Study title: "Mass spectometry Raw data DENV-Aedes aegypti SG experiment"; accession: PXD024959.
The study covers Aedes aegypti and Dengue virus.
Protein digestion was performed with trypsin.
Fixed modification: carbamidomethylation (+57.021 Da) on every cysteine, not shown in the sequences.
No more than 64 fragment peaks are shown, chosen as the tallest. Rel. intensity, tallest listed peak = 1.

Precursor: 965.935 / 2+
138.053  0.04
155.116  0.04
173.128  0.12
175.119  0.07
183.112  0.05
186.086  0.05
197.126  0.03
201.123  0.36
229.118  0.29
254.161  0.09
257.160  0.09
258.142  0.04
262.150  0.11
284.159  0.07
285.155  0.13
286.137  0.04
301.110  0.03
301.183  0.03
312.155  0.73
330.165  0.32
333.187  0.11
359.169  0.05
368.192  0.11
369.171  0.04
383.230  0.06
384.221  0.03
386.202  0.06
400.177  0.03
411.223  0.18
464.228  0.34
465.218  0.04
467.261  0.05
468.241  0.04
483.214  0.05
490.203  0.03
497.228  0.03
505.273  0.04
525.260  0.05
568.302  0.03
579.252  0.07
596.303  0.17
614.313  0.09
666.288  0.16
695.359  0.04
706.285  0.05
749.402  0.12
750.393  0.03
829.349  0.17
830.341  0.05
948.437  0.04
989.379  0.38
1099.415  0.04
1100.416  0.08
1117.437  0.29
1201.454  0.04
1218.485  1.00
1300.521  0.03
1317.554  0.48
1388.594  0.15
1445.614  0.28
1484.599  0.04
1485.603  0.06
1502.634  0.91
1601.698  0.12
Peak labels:
175.12  y1
262.15  y2
333.19  y3
464.23  y4
579.25  y5
666.29  y6
829.35  y7
989.38  y8
1117.44  y9
1218.49  y10
1317.55  y11
1388.59  y12
1445.61  y13
1502.63  y14
1601.70  y15
229.12  b2
330.17  b3
614.31  b7
1100.42  y9-NH3
1201.45  y10-NH3
1300.52  y11-NH3
1485.60  y14-NH3
312.16  b3-H2O
411.22  b4-H2O
468.24  b5-H2O
525.26  b6-H2O
596.30  b7-H2O
201.12  a2
186.09  GGA internal
285.16  VGGA internal
Top hit: DLTVGGAVTQCYSDMASR [confident]
Mods: only the fixed ones | Molecular formula: C78H127N23O30S2 | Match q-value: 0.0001 | From protein: 60S ribosomal protein L18a (AaeL_AAEL006785, A0A1S4FEM4) | Residues: 99-116 | Observed mass: 1929.855 Da